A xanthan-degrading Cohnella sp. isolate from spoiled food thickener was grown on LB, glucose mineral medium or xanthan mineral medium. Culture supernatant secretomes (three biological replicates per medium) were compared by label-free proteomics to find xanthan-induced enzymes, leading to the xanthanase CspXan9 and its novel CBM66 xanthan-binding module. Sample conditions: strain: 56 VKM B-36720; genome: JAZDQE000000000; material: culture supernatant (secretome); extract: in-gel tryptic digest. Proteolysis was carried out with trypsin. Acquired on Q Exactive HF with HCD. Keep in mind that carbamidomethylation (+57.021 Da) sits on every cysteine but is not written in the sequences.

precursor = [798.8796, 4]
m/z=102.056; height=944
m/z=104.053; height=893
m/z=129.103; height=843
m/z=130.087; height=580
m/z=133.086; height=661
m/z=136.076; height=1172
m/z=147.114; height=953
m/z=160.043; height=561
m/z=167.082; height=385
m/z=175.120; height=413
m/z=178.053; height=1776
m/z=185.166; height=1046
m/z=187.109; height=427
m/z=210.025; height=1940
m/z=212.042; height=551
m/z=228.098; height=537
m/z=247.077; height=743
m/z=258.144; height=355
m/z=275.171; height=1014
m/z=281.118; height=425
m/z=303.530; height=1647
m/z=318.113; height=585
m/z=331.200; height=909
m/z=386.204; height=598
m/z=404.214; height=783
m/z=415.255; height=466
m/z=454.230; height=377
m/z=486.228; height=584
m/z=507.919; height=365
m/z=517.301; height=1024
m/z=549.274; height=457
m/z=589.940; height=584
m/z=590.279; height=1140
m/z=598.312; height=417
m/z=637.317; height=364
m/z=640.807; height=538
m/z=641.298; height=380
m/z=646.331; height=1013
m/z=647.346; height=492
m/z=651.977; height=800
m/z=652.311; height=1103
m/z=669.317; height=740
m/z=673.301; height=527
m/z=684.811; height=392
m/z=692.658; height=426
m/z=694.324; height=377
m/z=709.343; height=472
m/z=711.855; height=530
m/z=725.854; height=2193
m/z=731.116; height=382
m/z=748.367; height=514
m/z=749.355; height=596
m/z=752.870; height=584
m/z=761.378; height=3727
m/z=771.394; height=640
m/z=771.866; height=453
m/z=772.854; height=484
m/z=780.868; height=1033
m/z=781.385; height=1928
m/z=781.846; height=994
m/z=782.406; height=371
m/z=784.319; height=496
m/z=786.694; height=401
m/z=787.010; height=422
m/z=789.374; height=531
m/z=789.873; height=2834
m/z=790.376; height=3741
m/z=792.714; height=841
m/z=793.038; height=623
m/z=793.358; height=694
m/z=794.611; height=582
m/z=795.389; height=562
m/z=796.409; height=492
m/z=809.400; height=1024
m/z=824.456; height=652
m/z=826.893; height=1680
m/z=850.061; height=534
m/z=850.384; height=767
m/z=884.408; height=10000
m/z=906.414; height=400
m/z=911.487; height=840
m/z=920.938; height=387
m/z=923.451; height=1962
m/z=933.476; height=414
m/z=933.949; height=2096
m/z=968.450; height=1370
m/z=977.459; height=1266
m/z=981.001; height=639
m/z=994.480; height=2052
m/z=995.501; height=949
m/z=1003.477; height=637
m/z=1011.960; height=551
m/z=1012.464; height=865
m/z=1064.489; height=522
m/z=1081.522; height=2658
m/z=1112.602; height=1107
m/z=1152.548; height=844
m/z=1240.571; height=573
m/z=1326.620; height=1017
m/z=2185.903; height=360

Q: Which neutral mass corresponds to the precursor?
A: Mass (neutral) 3191.489 Da, computed as (m/z − 1.00728) × 4.

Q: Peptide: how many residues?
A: Peptide length = 30 residues.

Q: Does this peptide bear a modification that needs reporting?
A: No, none to report.

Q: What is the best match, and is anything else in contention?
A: TSARPGQSEHQTGLAMDVSSASANYELEQK (99%)

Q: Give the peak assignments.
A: Imm-E at 102.056, Imm-M at 104.053, y1-H2O at 129.103, y1-NH3 at 130.087, Imm-Y at 136.076, y1 at 147.114, internal VS at 187.109, internal MD at 247.077, y2-NH3 at 258.144, y2 at 275.171, internal AMD at 318.113, y3-H2O at 386.204, y3 at 404.214, b15(3+) at 507.919, y4 at 517.301, b17(3+) at 589.940, b11(2+) at 590.279, b12(2+) at 640.807, y5 at 646.331, b19(3+) at 651.977, b19(3+)+i at 652.311, b13(2+) at 669.317, b14(2+) at 725.854, b15-NH3(2+) at 752.870, b15(2+) at 761.378, p-NH3(4+) at 794.611, y6 at 809.400, b16(2+) at 826.893, b17(2+) at 884.408, y7-NH3 at 906.414, y7 at 923.451, b18(2+) at 933.949, b19-H2O(2+) at 968.450, b19(2+) at 977.459, y8 at 994.480, b20-H2O(2+) at 1011.960, b20-NH3(2+) at 1012.464, y9-NH3 at 1064.489, y9 at 1081.522, y10 at 1152.548, y12 at 1326.620